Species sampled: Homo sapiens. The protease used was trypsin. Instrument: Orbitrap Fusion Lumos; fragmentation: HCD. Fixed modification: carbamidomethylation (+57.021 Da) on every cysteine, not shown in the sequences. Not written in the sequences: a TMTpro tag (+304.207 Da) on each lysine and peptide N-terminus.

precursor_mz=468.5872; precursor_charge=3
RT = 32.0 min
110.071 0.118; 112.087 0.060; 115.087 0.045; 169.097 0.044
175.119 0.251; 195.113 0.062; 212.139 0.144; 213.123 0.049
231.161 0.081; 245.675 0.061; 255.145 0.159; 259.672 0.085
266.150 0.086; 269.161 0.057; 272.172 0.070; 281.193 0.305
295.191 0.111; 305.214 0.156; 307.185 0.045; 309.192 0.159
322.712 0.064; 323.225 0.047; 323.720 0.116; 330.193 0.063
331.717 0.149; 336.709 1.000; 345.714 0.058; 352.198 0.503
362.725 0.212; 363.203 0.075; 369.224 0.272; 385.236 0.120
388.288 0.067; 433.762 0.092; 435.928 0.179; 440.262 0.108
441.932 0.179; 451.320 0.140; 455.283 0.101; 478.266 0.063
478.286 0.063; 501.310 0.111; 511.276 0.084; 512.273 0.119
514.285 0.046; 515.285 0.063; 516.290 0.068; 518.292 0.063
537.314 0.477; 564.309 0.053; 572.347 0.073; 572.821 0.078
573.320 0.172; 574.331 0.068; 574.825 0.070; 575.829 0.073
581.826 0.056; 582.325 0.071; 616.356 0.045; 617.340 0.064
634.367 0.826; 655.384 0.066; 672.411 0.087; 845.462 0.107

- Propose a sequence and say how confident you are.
  RGAT[+79.9663]PPAPPR
Posterior probability: 0.99

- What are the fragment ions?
  112.087 is immonium R-17; 169.097 is internal-PA; 175.119 is y1; 195.113 is internal-PP; 231.161 is b1^2+; 255.145 is y2-17; 259.672 is b2^2+; 266.150 is internal-PPA; 269.161 is y5^2+; 272.172 is y2; 295.191 is b3^2+; 305.214 is whole tag; 336.709 is b4-98^2+; 352.198 is y3-17; 363.203 is internal-PPAP; 369.224 is y3; 385.236 is b5-98^2+; 433.762 is b6-98^2+; 435.928 is precursor-98^3+; 440.262 is y4; 501.310 is b2-17; 537.314 is y5; 572.347 is b3-17; 617.340 is y6-17; 634.367 is y6; 672.411 is b4-98; 845.462 is y9-98

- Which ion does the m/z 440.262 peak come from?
  The peak at m/z 440.262 belongs to y4, i.e. the last 4 residues (APPR), charge 1+.

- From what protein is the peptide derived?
  Sterile alpha motif domain-containing protein 1 (SAMD1, Q6SPF0), residues 104 to 113.

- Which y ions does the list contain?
  y1, y2, y3, y4, y5 and y6.